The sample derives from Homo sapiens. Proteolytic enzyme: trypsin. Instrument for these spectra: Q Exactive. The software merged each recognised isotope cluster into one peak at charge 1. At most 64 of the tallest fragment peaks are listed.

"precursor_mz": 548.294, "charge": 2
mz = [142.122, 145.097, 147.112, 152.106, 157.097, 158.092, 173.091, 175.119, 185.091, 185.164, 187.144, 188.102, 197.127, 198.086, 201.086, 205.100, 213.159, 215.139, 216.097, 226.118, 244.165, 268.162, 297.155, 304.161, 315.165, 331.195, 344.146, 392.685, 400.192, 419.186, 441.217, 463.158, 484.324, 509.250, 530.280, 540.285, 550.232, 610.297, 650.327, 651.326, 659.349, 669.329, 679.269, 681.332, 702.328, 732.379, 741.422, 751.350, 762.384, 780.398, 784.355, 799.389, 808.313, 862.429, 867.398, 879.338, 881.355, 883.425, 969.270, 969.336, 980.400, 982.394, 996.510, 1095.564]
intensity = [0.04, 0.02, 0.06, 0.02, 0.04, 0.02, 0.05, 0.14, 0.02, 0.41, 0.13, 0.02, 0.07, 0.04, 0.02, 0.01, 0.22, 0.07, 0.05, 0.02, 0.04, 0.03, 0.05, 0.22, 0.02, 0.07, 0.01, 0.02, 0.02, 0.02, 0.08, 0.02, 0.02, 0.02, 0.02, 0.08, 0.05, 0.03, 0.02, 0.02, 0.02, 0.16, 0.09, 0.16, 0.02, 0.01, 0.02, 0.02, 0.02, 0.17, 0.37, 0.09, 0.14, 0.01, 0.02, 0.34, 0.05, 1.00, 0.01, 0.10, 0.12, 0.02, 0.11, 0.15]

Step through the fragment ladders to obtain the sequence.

Taking the precursor at m/z 548.294 with its charge of 2+, we get a neutral mass of 1094.573 Da.

Starting from water plus a proton (19.018), the y series reads from the C-terminus:
y1 175.119: +156.101 = R
y2 304.161: +129.042 = E
y3 441.217: +137.056 = H
y4 540.285: +99.068 = V
y5 669.329: +129.044 = E
y6 784.355: +115.026 = D
y7 883.425: +99.070 = V
y8 996.510: +113.085 = L/I
The last y ion falls 99.07 short of MH+, which corresponds to V

Answer: the peptide is VIVDEVHER, with calculated mass 1094.572 Da. Note that the steps do not separate L from I.

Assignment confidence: 0.99
Labelled peaks: y1-NH3 (158.092), y1 (175.119), a2 (185.164), b2 (213.159), y2 (304.161), internal VDE (344.146), y6²⁺ (392.685), y3 (441.217), y4 (540.285), y5-H2O (651.326), y5 (669.329), y6 (784.355), y7 (883.425), y8 (996.510)